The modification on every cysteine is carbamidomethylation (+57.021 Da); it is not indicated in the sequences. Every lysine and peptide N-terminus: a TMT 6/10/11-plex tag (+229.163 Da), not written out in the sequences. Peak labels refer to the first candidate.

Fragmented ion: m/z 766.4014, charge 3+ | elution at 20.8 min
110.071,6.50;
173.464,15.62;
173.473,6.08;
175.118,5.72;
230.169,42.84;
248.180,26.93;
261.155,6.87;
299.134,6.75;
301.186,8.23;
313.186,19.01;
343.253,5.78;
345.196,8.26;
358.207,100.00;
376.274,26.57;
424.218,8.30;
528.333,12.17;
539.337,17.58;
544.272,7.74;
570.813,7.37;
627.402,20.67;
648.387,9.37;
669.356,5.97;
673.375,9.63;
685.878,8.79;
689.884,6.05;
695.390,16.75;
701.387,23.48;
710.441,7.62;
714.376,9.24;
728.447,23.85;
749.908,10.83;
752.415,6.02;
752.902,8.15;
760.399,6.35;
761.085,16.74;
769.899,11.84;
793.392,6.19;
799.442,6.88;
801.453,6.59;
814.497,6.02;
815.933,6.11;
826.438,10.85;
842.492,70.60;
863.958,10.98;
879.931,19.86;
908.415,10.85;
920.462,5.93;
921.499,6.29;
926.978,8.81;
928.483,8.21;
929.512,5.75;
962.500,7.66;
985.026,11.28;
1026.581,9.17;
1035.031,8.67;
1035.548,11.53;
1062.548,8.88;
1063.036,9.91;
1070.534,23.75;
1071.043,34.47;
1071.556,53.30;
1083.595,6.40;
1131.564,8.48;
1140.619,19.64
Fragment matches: 376.274 [y1 +K]; 539.337 [y2 +Y]; 695.390 [y8++]; 752.902 [y9++ +D]; 920.462 [y12++ +GYD]; 345.196 [b1 +D]; 793.392 [b5]; 908.415 [b6 +D]; 879.931 [b12++]; 760.399 [precursor-H2O+++]; 230.169 [cleaved tag]
Rank 1: DIGYDDSSKGFDYK
Assignment confidence: fairly confident
Modified residues: only the fixed ones
Elemental formula: C95[13C]12H160N19[15N]3O33
Theoretical neutral mass: 2296.1832 Da
Precursor error: -0.4 ppm
Matched intensity: 18%
Bonds covered: 6 of 13
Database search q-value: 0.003
Protein match: S-adenosylmethionine synthase (CTHT_0009260, G0S098)
Position in protein: 92-105

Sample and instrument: Sample origin: Thermochaetoides thermophila. Sample conditions: strain: CGMCC 3.17990; material: mycelium; medium: CCM medium; time: 3 days growth; temperature: 30, 50 and 55 °C mixed in one TMT set; fraction: 12. The proteins were cleaved with trypsin. For these measurements the instrument was Q Exactive Plus and fragmentation was done by HCD.